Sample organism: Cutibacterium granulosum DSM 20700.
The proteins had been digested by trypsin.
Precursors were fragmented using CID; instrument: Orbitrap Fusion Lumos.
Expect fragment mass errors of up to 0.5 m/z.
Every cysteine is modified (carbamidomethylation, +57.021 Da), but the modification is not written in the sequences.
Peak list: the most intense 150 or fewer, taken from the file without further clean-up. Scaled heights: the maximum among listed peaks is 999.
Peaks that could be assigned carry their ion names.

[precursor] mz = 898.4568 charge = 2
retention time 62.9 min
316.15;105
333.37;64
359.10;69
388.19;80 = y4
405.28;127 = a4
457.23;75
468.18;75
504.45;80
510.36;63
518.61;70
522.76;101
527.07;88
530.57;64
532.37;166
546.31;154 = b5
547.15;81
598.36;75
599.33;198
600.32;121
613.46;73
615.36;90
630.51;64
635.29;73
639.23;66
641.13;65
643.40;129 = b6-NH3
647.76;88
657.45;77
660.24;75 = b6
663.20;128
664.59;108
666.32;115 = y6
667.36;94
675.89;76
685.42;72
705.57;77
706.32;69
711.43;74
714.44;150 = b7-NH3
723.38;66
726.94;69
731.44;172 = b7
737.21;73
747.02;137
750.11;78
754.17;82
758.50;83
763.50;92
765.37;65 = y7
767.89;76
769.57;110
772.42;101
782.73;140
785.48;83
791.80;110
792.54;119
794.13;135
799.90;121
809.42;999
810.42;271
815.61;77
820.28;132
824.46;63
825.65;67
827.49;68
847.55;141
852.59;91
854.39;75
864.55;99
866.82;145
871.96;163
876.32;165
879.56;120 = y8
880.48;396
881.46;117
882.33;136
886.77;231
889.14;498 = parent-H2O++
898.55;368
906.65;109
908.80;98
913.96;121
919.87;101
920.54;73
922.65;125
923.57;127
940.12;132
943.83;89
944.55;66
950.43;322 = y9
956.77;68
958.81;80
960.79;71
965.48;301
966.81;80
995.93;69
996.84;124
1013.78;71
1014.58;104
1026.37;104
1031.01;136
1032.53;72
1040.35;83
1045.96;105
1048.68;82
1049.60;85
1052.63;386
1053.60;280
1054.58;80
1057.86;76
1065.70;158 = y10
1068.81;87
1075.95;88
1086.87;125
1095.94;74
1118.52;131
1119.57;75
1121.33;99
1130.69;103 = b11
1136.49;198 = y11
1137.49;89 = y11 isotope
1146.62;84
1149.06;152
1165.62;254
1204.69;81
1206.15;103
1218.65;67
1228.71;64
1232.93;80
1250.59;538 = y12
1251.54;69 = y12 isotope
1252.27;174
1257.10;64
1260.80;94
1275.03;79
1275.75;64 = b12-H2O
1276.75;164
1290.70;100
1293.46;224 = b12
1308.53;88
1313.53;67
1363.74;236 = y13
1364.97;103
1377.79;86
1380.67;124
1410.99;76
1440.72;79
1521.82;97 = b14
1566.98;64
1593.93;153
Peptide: GIVYLNADANVYDLAGK - high
Modifications: none
Molecular formula: C81H126N20O26
Calculated monoisotopic mass: 1794.9152 Da
Error: -9.0 ppm
Explained intensity: 20%
Bonds covered: 11 of 16
Observed mass: 1794.899 Da